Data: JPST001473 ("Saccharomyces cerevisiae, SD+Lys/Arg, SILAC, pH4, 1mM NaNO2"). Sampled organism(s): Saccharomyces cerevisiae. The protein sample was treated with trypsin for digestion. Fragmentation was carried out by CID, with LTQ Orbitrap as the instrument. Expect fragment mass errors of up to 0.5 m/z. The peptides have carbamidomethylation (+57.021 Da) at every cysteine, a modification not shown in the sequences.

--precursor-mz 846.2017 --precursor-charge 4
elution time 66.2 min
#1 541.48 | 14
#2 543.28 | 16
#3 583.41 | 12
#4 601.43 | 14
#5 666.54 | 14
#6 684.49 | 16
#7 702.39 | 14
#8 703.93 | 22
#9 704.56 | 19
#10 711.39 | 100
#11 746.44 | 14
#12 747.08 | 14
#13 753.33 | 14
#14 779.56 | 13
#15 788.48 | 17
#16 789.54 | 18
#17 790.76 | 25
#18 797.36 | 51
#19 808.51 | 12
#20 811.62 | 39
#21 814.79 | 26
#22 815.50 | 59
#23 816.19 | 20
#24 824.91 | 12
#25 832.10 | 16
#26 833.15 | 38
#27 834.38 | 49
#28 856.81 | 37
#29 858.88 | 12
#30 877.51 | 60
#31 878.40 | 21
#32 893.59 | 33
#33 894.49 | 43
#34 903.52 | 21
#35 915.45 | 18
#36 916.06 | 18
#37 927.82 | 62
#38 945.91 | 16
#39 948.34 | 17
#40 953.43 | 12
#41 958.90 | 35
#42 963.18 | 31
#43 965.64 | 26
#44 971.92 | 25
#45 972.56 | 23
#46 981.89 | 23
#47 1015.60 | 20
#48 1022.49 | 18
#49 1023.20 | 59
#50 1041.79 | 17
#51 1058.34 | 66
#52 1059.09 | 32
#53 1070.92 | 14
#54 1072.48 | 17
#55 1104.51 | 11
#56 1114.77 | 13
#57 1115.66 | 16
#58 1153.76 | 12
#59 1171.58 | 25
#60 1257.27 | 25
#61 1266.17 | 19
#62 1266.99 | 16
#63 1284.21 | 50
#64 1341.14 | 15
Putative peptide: TASDLLTLPQLLAQYSSSAPQNK(+4.03)VFYTTSTK(+4.03)
P(correct): 99%
Precursor error: -5.3 ppm
Intensity explained: 46%
Cleavages seen: 15 of 30
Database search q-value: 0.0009
Source protein: Sulfite reductase [NADPH] subunit beta (MET5, P47169)
Location: 2-32
Organism: Saccharomyces cerevisiae
Measured neutral mass: 3380.778 Da
Order not shown by the fragments: T1-S3, D4-L6, P9-Q10, P20-V24, T27-K31
Ions assigned:
#1 541.48 | 14 = y5
#2 543.28 | 16 = ?
#3 583.41 | 12 = ?
#4 601.43 | 14 = b6
#5 666.54 | 14 = ?
#6 684.49 | 16 = ?
#7 702.39 | 14 = b7
#8 703.93 | 22 = ?
#9 704.56 | 19 = y6
#10 711.39 | 100 = y12 2+
#11 746.44 | 14 = ?
#12 747.08 | 14 = y13 2+
#13 753.33 | 14 = ?
#14 779.56 | 13 = ?
#15 788.48 | 17 = ?
#16 789.54 | 18 = ?
#17 790.76 | 25 = ?
#18 797.36 | 51 = b8-H2O
#19 808.51 | 12 = ?
#20 811.62 | 39 = ?
#21 814.79 | 26 = ?
#22 815.50 | 59 = b8
#23 816.19 | 20 = ?
#24 824.91 | 12 = ?
#25 832.10 | 16 = ?
#26 833.15 | 38 = ?
#27 834.38 | 49 = ?
#28 856.81 | 37 = y23 3+
#29 858.88 | 12 = ?
#30 877.51 | 60 = y16 2+
#31 878.40 | 21 = ?
#32 893.59 | 33 = ?
#33 894.49 | 43 = y24 3+ or b9-H2O
#34 903.52 | 21 = ?
#35 915.45 | 18 = ?
#36 916.06 | 18 = ?
#37 927.82 | 62 = y25 3+
#38 945.91 | 16 = ?
#39 948.34 | 17 = ?
#40 953.43 | 12 = ?
#41 958.90 | 35 = y17 2+
#42 963.18 | 31 = ?
#43 965.64 | 26 = ?
#44 971.92 | 25 = ?
#45 972.56 | 23 = ?
#46 981.89 | 23 = ?
#47 1015.60 | 20 = ?
#48 1022.49 | 18 = ?
#49 1023.20 | 59 = y18 2+
#50 1041.79 | 17 = y28 3+
#51 1058.34 | 66 = y19 2+
#52 1059.09 | 32 = ?
#53 1070.92 | 14 = ?
#54 1072.48 | 17 = ?
#55 1104.51 | 11 = ?
#56 1114.77 | 13 = ?
#57 1115.66 | 16 = ?
#58 1153.76 | 12 = b11
#59 1171.58 | 25 = y21 2+
#60 1257.27 | 25 = ?
#61 1266.17 | 19 = b24 2+
#62 1266.99 | 16 = ?
#63 1284.21 | 50 = y23 2+
#64 1341.14 | 15 = ?